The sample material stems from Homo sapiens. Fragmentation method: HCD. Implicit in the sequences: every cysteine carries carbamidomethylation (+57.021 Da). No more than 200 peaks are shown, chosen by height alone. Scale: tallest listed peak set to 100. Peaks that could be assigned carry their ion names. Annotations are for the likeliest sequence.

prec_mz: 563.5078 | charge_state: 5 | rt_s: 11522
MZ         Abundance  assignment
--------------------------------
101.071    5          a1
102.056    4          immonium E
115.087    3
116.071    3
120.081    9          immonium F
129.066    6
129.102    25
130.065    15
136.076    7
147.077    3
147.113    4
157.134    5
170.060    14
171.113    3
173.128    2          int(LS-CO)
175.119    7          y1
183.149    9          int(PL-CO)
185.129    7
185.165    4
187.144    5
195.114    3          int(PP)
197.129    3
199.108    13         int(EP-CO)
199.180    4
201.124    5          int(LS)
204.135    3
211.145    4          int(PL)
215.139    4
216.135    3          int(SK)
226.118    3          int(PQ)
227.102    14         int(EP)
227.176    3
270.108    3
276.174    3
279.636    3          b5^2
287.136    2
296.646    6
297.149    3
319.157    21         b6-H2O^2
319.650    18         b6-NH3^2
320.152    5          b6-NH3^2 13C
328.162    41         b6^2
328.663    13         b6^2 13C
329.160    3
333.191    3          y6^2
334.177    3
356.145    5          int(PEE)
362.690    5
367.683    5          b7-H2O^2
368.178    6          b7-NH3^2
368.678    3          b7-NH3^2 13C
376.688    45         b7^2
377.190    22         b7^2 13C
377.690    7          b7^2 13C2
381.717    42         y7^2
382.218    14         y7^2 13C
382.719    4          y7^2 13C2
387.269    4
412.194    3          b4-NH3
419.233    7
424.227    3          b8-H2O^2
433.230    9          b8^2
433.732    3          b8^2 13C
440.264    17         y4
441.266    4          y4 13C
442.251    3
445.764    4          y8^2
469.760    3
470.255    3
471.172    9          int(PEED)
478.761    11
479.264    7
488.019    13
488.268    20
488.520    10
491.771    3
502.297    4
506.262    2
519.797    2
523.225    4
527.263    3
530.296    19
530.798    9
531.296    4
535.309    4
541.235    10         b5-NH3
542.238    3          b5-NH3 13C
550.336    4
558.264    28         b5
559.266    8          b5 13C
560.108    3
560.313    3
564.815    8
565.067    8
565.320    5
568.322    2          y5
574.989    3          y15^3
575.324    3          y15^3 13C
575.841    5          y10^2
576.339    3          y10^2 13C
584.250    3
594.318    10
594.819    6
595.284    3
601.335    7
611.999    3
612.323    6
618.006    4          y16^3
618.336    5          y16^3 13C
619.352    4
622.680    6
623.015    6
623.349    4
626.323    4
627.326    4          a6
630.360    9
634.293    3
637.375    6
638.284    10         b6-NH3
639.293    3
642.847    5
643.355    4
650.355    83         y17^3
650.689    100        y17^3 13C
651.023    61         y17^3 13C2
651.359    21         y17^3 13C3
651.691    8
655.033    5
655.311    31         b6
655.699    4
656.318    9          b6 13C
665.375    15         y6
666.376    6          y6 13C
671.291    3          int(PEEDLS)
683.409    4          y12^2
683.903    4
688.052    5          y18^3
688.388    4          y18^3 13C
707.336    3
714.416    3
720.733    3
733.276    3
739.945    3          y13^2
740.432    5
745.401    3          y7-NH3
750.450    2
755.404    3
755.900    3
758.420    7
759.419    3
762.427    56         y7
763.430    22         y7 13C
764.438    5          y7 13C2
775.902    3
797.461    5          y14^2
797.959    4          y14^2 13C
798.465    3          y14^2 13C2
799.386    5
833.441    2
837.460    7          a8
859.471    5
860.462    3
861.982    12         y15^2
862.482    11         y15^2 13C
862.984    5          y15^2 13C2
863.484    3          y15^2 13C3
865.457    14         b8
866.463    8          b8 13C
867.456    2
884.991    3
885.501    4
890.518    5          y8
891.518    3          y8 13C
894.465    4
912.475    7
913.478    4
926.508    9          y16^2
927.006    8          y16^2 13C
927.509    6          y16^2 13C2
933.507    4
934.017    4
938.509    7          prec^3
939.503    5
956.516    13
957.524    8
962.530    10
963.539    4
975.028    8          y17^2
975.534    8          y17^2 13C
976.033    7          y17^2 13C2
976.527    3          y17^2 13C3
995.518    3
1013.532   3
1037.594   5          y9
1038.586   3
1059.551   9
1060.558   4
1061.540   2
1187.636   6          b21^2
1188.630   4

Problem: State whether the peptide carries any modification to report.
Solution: No.

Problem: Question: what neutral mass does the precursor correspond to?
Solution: The m/z less the proton mass (1.00728), all multiplied by 5, is 2812.503 Da.

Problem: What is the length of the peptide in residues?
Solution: A total of 25 residues.

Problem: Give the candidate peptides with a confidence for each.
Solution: QSRGEPPLPEEDLSKLFKPPQPPAR
Match probability: 99%
Other contenders: none

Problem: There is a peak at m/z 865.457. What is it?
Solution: Ion: b8. m/z: 865.457. Corresponds to the first 8 residues (QSRGEPPL), charge 1+.